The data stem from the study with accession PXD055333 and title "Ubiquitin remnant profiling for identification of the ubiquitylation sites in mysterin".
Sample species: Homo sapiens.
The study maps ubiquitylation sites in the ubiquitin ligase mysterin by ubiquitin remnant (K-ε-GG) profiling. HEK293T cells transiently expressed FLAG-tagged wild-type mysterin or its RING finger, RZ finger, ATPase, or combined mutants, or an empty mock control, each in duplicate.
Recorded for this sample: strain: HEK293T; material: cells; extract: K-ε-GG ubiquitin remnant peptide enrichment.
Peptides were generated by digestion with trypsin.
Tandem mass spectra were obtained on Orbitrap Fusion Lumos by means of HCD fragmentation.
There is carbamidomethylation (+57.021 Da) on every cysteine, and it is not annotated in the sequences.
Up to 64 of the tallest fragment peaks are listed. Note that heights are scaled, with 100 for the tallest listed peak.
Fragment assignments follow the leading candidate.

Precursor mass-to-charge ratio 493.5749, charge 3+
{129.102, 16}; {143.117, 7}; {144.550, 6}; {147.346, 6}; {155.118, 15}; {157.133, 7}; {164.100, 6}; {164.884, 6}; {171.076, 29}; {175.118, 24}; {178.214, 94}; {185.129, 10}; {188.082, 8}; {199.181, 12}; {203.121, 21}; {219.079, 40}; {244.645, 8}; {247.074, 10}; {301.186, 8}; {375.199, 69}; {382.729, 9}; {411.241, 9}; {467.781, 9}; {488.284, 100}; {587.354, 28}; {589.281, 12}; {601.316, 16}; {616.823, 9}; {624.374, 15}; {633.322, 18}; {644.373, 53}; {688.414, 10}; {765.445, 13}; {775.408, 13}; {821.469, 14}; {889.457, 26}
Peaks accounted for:
175.118  y1
375.199  y3
488.284  y4
244.645  y4(2+)
587.354  y5
644.373  y6
775.408  y7
889.457  y8
616.823  y10(2+)
247.074  b2
219.079  a2
157.133  internal IA-CO
185.129  internal IA
Matches:
  DMTK(gg)NMGVIAER (almost certain)
Chemical formula: C59H103N19O21S2
Calculated monoisotopic mass: 1477.7017 Da
Share of listed intensity explained: 53%
Cleavages seen: 8 of 11
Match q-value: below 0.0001
Source protein: Anoctamin-6 (ANO6, Q4KMQ2)
Measured neutral mass: 1477.703 Da
Residues whose order the peaks leave open: D1-M2, T3-K4, A10-E11